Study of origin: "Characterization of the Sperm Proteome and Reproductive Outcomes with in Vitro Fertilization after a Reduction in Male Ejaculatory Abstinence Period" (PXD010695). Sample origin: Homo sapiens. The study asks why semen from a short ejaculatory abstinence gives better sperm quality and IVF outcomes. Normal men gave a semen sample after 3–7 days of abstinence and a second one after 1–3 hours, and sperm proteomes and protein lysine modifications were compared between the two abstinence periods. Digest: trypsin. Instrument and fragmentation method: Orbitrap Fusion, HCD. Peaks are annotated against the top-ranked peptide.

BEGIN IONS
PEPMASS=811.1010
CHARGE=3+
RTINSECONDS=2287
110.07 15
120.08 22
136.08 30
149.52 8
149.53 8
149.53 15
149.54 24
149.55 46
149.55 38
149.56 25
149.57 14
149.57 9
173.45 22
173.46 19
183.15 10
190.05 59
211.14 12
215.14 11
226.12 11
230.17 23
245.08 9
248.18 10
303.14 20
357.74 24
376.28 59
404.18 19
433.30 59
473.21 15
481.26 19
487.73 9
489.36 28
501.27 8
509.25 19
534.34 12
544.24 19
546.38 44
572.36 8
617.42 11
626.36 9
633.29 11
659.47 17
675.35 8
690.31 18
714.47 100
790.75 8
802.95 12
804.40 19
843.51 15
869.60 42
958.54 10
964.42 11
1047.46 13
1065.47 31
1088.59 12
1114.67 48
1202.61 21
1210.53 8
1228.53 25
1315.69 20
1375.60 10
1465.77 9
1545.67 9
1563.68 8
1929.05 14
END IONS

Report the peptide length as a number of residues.
20 residues.

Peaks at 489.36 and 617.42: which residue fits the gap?
Difference 128.06, in line with glutamine (Q) (residue mass 128.06).

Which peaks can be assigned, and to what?
y1 +K[TMT6plex] 376.28; y2 +L 489.36; y3 +Q 617.42; y4 +P 714.47; y4 2+ 357.74; y5 +E 843.51; y6 +D 958.54; y8 +DE 1202.61; y9 +L 1315.69; b1 +[Acetyl]-M[Oxidation] 190.05; b2 +I 303.14; b3 +T 404.18; b6 +SAA 633.29; b7 +G 690.31; b4-H2O 473.21; b5-H2O 544.24; cleaved tag 230.17

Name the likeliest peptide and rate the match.
[Acetyl]-M[Oxidation]ITSAAGIISLLDEDEPQLK[TMT6plex]
Certainty: firm, 99%

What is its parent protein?
26S proteasome non-ATPase regulatory subunit 1 (PSMD1, Q99460), residues 1 to 20.